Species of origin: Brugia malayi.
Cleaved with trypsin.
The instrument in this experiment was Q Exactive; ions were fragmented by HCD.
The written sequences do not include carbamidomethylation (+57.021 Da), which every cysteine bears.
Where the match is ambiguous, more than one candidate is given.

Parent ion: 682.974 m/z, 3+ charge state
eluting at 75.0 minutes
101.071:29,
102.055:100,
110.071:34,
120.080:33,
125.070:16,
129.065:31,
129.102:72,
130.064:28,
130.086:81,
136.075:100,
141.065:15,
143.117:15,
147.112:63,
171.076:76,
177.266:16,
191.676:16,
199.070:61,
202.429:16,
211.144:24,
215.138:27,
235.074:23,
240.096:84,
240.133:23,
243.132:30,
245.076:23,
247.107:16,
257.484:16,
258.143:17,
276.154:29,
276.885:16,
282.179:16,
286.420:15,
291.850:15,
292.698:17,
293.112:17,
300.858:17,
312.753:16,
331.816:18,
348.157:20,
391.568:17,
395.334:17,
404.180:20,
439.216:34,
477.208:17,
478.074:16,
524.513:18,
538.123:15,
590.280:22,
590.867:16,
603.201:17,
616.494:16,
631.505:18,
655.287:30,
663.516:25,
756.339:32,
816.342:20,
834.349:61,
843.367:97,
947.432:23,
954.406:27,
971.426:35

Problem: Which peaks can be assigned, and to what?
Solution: y1 +K 147.112 | y2 +E 276.154 | y3 +Y 439.216 | y5 +SE 655.287 | y6 +T 756.339 | y7 +S 843.367 | y8 +Q 971.426 | b3 +ISM[+15.9949] 348.157 | b5 +IE 590.280 | b7 +DE 834.349 | b8 +L 947.432 | y1-H2O 129.102 | y1-NH3 130.086 | y2-H2O 258.143 | y8-NH3 954.406 | y8-H2O^2 477.208 | b7-H2O 816.342 | Q immonium 101.071 | E immonium 102.055 | Y immonium 136.075

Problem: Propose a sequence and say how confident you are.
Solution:
1) ISM[+15.9949]IEDELEQSTSEYEK, 0.99